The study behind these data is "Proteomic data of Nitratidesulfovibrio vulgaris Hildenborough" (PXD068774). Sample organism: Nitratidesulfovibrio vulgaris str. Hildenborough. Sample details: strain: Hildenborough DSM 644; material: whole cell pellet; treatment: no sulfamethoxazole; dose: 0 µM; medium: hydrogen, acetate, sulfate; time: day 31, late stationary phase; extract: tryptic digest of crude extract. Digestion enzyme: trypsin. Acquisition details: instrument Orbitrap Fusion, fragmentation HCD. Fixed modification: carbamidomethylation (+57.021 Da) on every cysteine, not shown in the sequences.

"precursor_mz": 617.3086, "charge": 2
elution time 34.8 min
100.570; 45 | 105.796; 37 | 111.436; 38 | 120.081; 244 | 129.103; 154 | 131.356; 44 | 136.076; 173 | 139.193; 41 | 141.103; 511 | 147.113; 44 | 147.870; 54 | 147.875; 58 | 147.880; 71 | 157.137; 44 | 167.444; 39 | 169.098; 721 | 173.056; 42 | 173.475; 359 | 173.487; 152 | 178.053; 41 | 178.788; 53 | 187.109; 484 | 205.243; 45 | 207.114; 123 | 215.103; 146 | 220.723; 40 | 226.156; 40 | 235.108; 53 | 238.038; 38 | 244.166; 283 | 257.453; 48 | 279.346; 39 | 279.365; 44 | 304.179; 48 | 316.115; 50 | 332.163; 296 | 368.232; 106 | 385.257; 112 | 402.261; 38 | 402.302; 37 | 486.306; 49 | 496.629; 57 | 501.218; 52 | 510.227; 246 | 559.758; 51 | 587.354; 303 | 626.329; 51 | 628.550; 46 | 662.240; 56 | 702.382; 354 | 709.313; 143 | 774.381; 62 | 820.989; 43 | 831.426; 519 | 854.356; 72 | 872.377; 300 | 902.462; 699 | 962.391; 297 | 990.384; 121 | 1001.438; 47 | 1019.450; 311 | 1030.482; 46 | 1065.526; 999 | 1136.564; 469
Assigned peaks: y9 1065.526 | b2 169.098 | y8 902.462 | y7 831.426 | a2 141.103 | y10 1136.564 | y6 702.382 | y5 587.354 | b3 332.163 | immonium Y 136.076 | int. AY-CO 207.114 | y3 385.257 | y3-NH3 368.232 | int. AY 235.108 | int. AED 316.115 | y4 486.306
Match: PAYAEDTTPLR (confident, 99%)
Precursor error: -0.9 ppm; Matched intensity: 53%; Protein: Polyribonucleotide nucleotidyltransferase (pnp, Q72ER6); Organism: Nitratidesulfovibrio vulgaris; Neutral mass: 1232.603 Da; Order taken from the database: P9-R11